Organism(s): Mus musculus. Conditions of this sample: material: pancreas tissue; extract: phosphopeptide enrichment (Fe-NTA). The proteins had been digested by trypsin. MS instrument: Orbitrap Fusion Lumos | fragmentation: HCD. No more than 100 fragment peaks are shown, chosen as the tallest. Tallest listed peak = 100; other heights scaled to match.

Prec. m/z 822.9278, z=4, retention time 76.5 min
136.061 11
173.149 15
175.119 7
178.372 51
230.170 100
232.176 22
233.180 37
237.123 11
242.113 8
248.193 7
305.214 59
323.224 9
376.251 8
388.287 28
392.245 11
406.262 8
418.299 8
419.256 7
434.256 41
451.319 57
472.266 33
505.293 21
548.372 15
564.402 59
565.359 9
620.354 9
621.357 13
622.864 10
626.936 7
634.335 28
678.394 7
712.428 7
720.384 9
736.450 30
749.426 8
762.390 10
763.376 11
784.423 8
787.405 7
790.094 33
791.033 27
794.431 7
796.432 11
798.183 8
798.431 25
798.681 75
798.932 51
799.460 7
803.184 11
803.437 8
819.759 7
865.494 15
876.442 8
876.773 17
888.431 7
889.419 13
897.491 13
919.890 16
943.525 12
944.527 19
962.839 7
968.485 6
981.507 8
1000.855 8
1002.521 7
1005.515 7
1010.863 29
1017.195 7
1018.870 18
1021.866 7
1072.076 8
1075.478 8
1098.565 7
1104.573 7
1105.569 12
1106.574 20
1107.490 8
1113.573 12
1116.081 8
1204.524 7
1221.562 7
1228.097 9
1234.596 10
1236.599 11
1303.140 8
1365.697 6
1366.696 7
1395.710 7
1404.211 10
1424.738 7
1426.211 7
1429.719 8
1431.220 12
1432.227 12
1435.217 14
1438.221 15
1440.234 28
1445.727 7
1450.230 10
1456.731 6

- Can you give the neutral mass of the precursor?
  Neutral mass = 4 × (m/z − 1.00728) = 3287.682 Da.

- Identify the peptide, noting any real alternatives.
  (tmtpro)-EAEQGS(ph)GEEK(tmtpro)EEK(tmtpro)EGDLK(tmtpro)
Confidence in the match: 99%

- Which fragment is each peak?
  451.319 -> y1+; 564.402 -> y2+; 736.450 -> y4+; 865.494 -> y5+; 749.426 -> y11+++; 434.256 -> b1+; 505.293 -> b2+; 634.335 -> b3+; 762.390 -> b4+; 888.431 -> b6-H3PO4+; 406.262 -> a1+; 798.431 -> p-H3PO4++++; 305.214 -> intact tag; 798.681 -> p-H3PO4++++ isotope; 798.932 -> p-H3PO4++++ 2nd isotope

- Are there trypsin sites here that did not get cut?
  The number of missed sites is 2: after K10 and K13.

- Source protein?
  ATP-binding cassette sub-family F member 1 (Abcf1, Q6P542), residues 220 to 237.

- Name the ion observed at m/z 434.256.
  The peak at m/z 434.256 is assigned to b1+, which represents the first residue (E), charge 1+.